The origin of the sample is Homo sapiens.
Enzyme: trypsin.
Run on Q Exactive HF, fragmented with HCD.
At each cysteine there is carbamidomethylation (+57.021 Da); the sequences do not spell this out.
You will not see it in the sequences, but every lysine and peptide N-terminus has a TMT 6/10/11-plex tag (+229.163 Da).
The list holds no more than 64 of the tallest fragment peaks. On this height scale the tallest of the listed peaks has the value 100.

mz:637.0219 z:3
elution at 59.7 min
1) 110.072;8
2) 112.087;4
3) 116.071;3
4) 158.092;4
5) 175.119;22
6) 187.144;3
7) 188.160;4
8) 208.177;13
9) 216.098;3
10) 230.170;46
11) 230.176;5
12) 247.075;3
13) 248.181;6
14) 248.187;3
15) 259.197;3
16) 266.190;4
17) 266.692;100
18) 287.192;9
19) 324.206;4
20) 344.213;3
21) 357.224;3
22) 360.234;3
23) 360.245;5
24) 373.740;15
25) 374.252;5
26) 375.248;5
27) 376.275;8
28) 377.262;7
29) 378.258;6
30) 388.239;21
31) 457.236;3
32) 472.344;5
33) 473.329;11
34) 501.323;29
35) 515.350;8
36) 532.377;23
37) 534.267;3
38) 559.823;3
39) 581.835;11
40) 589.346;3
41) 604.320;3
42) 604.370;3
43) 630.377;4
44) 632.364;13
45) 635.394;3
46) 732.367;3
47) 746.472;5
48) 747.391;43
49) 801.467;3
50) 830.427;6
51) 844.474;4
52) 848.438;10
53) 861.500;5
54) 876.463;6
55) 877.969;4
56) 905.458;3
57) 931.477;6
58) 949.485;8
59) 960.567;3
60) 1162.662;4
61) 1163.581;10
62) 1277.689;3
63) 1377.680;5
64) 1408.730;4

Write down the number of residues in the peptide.
Length: 13 residues.

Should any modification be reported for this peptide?
Negative.

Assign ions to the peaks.
175.119	y1+ +R
532.377	y2+ +K
266.692	y2++
324.206	y3++ +D
746.472	y4+ +V
373.740	y4++
861.500	y5+ +D
960.567	y6+ +V
1162.662	y8+ +TT
581.835	y8++
1277.689	y9+ +D
1408.730	y10+ +M
287.192	b1+ +G
388.239	b2+ +T
501.323	b3+ +I
632.364	b4+ +M
747.391	b5+ +D
848.438	b6+ +T
949.485	b7+ +T
1163.581	b9+ +VD
1377.680	b11+ +VD
158.092	y1-NH3+
515.350	y2-NH3+
630.377	y3-NH3+
844.474	y5-NH3+
830.427	b6-H2O+
931.477	b7-H2O+
259.197	a1+
360.245	a2+
473.329	a3+
604.370	a4+
247.075	internal MD
112.087	immonium R-NH3
230.170	cleaved tag

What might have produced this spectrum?
GTIMDTTVDVDKR [confident, 99%]

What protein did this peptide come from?
Dehydrogenase/reductase SDR family member 7B (DHRS7B, Q6IAN0), residues 149 to 161.

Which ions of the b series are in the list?
b1, b2, b3, b4, b5, b6, b7, b9 and b11.

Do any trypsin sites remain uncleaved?
1, C-terminal to K12.